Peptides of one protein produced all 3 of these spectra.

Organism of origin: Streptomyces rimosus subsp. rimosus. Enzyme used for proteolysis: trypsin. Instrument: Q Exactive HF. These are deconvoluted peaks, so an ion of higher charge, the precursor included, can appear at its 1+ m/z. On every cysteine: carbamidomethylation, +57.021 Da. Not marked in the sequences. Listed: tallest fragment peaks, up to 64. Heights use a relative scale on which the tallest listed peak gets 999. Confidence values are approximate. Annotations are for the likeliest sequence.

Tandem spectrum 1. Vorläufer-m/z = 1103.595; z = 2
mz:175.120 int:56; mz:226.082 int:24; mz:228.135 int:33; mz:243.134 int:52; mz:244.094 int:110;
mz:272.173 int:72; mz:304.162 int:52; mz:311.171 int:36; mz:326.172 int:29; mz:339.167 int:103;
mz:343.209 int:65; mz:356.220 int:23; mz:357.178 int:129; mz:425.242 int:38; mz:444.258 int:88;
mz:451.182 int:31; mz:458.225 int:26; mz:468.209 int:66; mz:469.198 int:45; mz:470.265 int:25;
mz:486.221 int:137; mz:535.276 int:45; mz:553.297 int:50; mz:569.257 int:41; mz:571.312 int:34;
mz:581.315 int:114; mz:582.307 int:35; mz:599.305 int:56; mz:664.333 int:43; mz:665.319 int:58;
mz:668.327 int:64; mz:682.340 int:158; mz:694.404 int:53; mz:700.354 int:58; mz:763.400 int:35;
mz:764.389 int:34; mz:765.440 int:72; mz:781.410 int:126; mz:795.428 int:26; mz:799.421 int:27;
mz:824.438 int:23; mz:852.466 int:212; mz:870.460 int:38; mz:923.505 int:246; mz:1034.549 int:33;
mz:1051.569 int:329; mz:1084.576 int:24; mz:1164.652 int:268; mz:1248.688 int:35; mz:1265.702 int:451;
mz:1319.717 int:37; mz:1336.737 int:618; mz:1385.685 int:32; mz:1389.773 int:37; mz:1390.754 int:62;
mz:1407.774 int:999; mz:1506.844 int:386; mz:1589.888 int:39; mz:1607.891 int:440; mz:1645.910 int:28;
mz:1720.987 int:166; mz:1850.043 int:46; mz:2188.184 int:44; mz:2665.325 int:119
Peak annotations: y1 = 175.120 | y2 = 272.173 | y3 = 343.209 | y4 = 444.258 | y5 = 581.315 | y6 = 694.404 | y7 = 765.440 | y8 = 852.466 | y9 = 923.505 | y10 = 1051.569 | y11 = 1164.652 | y12 = 1265.702 | y13 = 1336.737 | y14 = 1407.774 | y15 = 1506.844 | y16 = 1607.891 | y17 = 1720.987 | b2 = 244.094 | b3 = 357.178 | b4 = 486.221 | b5 = 599.305 | b6 = 700.354 | b7 = 799.421 | b8 = 870.460 | y10-NH3 = 1034.549 | y13-NH3 = 1319.717 | y14-H2O = 1389.773 | y14-NH3 = 1390.754 | y16-H2O = 1589.888 | b2-H2O = 226.082 | b3-H2O = 339.167 | b4-H2O = 468.209 | b4-NH3 = 469.198 | b6-H2O = 682.340 | b7-H2O = 781.410 | a4 = 458.225 | a5 = 571.312 | NL internal = 228.135 | LE internal = 243.134 | LEL internal = 356.220 | NLEL internal = 470.265
First choice: ENLELTVAATLQASALHTAPR
Probability correct: 0.99
Alternatives: none found

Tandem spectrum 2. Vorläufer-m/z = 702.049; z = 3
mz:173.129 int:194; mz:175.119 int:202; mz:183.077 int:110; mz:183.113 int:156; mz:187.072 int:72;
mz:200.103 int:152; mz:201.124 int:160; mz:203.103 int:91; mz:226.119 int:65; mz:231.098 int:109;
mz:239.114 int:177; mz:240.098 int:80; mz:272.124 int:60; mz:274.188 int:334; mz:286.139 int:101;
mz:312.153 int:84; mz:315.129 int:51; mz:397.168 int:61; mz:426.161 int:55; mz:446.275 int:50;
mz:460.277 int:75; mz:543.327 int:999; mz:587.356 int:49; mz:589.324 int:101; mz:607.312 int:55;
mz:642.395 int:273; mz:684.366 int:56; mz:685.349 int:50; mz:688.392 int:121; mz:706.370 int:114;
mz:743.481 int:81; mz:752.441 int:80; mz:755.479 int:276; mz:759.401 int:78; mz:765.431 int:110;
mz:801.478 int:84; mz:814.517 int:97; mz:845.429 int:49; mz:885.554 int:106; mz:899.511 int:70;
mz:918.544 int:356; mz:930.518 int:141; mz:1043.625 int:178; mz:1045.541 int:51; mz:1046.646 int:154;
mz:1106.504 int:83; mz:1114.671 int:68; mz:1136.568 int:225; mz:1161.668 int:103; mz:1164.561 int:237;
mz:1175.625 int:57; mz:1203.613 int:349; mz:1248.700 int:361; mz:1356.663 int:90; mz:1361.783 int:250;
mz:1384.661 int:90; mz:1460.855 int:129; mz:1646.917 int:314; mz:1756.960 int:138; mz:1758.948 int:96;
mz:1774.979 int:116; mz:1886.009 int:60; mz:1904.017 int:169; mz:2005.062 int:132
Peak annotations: y1 = 175.119 | y4 = 446.275 | y5 = 543.327 | y6 = 642.395 | y7 = 755.479 | y8 = 918.544 | y9 = 1046.646 | y10 = 1161.668 | y11 = 1248.700 | y12 = 1361.783 | y13 = 1460.855 | y15 = 1646.917 | y16 = 1774.979 | y17 = 1904.017 | y18 = 2005.062 | b2 = 201.124 | y16-H2O = 1756.960 | y17-H2O = 1886.009 | b2-H2O = 183.113 | b3-H2O = 312.153 | a2 = 173.129 | GE internal = 187.072 | TE-CO internal = 203.103 | TE internal = 231.098 | GEV internal = 286.139 | EQG internal = 315.129
First choice: VTEQGEVISDKYLVPSLAR
Probability correct: 0.99
Alternatives: none found

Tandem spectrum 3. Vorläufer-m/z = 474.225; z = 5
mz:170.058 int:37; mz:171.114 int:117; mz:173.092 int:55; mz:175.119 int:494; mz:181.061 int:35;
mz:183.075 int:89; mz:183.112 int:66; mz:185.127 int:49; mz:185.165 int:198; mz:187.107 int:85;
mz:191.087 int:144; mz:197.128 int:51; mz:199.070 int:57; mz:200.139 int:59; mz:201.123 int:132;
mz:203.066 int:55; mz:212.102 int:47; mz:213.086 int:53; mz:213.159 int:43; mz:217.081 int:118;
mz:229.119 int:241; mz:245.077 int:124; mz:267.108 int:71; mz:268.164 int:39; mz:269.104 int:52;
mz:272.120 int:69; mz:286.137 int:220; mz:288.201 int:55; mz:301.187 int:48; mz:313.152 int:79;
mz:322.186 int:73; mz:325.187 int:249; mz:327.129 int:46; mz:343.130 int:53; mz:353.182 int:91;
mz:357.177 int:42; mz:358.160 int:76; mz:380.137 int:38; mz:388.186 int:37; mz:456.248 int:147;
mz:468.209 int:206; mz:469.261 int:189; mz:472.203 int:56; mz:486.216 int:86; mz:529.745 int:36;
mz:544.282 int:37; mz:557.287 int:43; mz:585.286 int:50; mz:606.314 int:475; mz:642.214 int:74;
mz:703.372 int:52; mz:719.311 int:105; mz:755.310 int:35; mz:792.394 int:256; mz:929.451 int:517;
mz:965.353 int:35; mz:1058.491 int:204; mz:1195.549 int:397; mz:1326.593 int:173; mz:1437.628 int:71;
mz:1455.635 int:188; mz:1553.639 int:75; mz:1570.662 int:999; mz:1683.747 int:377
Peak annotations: y1 = 175.119 | y2 = 322.186 | y3 = 469.261 | y4 = 606.314 | y5 = 792.394 | y6 = 929.451 | y7 = 1058.491 | y7^2 = 529.745 | y8 = 1195.549 | y9 = 1326.593 | y10 = 1455.635 | y11 = 1570.662 | y12 = 1683.747 | b5 = 486.216 | b6 = 585.286 | y5-NH3^2 = 388.186 | y10-H2O = 1437.628 | y10-H2O^2 = 719.311 | y11-NH3 = 1553.639 | b2-H2O = 183.075 | b4-H2O = 353.182 | b5-H2O = 468.209 | a2 = 173.092 | GL internal = 171.114 | VL-CO internal = 185.165 | LD-CO internal = 201.123 | VL internal = 213.159 | DE-CO internal = 217.081 | LD internal = 229.119 | DE internal = 245.077 | HE internal = 267.108 | MH internal = 269.104 | GLD internal = 286.137 | AGLD internal = 357.177 | LDE internal = 358.160
First choice: EAGLDVVLDEMHEHWHFFR
Probability correct: 0.99
Alternatives: none found

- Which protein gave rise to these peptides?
  Phosphoenolpyruvate carboxylase (ppc, A0ABY3Z4W4).

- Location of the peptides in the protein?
  VTEQGEVISDKYLVPSLAR (646-664), ENLELTVAATLQASALHTAPR (665-685), EAGLDVVLDEMHEHWHFFR (784-802).

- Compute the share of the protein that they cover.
  Together they cover 59 out of 924 residues (6%).